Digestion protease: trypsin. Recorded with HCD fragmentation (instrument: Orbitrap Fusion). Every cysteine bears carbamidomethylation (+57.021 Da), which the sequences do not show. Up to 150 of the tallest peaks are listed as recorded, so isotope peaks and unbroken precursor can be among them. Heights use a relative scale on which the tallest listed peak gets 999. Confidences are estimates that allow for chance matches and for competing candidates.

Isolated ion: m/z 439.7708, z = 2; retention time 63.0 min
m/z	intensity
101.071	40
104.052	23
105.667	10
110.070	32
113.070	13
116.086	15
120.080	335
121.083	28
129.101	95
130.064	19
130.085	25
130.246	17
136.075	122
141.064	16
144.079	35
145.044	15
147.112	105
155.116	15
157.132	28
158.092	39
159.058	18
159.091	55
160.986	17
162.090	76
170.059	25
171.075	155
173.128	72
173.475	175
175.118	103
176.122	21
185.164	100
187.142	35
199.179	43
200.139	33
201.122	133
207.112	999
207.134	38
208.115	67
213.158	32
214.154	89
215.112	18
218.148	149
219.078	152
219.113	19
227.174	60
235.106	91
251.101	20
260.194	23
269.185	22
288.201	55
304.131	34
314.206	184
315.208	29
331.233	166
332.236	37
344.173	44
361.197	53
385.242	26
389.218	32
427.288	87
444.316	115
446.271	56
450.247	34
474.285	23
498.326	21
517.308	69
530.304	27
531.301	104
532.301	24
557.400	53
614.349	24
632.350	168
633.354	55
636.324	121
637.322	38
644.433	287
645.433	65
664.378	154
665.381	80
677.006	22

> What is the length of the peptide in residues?
Residues: 8.

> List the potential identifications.
#1 SFSIILAK (99%)

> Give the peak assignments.
a_2 (207.112), immonium F (120.080), y_6 (644.433), y_3-NH3 (314.206), y_3 (331.233), y_2 (218.148), y_2-NH3 (201.122), y_4 (444.316), y_1 (147.112), y_1-H2O (129.101), b_2 (235.106), y_4-NH3 (427.288), a_2 13C (208.115), y_6 13C (645.433), internal II (227.174), y_5 (557.400), internal II-CO (199.179), y_3 13C (332.236), b_3-H2O (304.131), y_2-H2O (200.139), y_3-NH3 13C (315.208), immonium F 13C (121.083), y_1-NH3 (130.085)